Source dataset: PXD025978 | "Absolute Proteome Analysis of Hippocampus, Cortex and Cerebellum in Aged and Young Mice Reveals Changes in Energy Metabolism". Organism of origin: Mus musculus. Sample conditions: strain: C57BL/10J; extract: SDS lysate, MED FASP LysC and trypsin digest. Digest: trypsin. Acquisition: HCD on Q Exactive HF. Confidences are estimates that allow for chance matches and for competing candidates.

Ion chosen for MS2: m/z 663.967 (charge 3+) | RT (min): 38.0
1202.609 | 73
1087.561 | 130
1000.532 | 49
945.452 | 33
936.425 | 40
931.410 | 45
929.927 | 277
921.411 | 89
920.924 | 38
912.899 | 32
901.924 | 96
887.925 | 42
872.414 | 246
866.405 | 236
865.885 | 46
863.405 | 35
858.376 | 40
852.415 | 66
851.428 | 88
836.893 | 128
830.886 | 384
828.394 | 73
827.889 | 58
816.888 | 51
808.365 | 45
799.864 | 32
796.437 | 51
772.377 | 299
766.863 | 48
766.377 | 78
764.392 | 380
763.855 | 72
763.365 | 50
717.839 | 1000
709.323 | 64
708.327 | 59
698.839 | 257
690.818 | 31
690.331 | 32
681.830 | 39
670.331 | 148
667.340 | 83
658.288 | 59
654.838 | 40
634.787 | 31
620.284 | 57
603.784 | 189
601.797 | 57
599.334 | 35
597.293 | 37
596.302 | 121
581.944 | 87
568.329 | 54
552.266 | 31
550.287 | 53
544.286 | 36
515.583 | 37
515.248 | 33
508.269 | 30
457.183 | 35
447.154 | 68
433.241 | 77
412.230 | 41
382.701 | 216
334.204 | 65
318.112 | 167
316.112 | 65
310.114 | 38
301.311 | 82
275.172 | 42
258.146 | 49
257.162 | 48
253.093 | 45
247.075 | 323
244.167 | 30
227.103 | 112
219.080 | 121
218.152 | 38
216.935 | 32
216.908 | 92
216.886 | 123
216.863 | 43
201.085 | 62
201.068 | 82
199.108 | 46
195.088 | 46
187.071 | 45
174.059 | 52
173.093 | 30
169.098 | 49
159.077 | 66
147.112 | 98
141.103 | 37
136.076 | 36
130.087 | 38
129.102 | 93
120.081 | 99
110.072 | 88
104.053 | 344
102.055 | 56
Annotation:
147.112,y1
275.172,y2
412.230,y3
568.329,y4
334.204,y5²⁺
796.437,y6
1000.532,y8
1087.561,y9
544.286,y9²⁺
601.797,y10²⁺
670.331,y11²⁺
698.839,y12²⁺
772.377,y13²⁺
836.893,y14²⁺
872.414,y15²⁺
581.944,y15³⁺
929.927,y16²⁺
620.284,y16³⁺
247.075,b2
318.112,b3
447.154,b4
858.376,b15²⁺
129.102,y1-H2O
130.087,y1-NH3
257.162,y2-H2O
258.146,y2-NH3
690.331,y12-NH3²⁺
763.365,y13-H2O²⁺
763.855,y13-NH3²⁺
827.889,y14-H2O²⁺
863.405,y15-H2O²⁺
920.924,y16-H2O²⁺
921.411,y16-NH3²⁺
219.080,a2
658.288,prec-NH3³⁺
159.077,internal-DA-CO
173.093,internal-AE-CO
187.071,internal-DA
195.088,internal-GH
201.085,internal-AE
253.093,internal-HD
310.114,internal-GHD
316.112,internal-DAE
457.183,internal-FGHD
102.055,Imm-E
104.053,Imm-M
110.072,Imm-H
120.081,Imm-F
828.394,y14-H2O²⁺ iso1
Proposed peptide: MDAEFGHDSGFEVRHQK, 99%
Modified residues: none
Monoisotopic mass: 1988.8799 Da
Share of listed intensity explained: 49%
Bond coverage: 15 of 16
Protein match: Amyloid-beta precursor protein (App, P12023)
Protein positions: 671-687
Taxon: Mus musculus
Measured neutral mass: 1988.879 Da